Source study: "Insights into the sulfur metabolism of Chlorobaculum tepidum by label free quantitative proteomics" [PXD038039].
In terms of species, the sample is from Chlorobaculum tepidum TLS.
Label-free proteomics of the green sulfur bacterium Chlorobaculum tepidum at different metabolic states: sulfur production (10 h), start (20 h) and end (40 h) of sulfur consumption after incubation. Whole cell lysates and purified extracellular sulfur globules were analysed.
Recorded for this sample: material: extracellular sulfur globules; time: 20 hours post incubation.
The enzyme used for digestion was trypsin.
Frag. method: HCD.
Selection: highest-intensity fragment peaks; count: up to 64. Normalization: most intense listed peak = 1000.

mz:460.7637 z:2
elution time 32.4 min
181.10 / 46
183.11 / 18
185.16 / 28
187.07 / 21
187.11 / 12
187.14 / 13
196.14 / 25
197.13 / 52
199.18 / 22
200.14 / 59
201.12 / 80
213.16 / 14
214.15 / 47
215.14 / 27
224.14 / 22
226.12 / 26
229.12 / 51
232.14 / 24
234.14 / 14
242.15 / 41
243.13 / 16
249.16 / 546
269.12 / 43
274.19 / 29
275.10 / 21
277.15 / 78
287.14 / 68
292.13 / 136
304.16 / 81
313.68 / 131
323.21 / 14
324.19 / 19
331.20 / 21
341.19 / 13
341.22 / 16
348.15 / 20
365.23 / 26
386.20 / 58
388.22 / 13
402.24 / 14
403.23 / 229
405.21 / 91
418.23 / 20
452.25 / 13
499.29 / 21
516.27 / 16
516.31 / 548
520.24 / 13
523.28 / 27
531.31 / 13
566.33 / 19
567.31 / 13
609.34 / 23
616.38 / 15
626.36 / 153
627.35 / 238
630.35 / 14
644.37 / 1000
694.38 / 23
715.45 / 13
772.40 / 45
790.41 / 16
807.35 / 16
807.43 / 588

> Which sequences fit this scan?
IYQIVER (prob. 0.99)

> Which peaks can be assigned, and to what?
int IV-CO = 185.16; int VE-CO = 201.12; int IV = 213.16; int QI-CO = 214.15; int VE = 229.12; int QI = 242.15; a2+ = 249.16; b2+ = 277.15; y2-NH3+ = 287.14; int YQ = 292.13; y2+ = 304.16; y5-H2O++ = 313.68; int QIV = 341.22; y3-NH3+ = 386.20; y3+ = 403.23; b3+ = 405.21; p-NH3++ = 452.25; y4-NH3+ = 499.29; y4+ = 516.31; y5-H2O+ = 626.36; y5-NH3+ = 627.35; y5+ = 644.37; y6-NH3+ = 790.41; y6+ = 807.43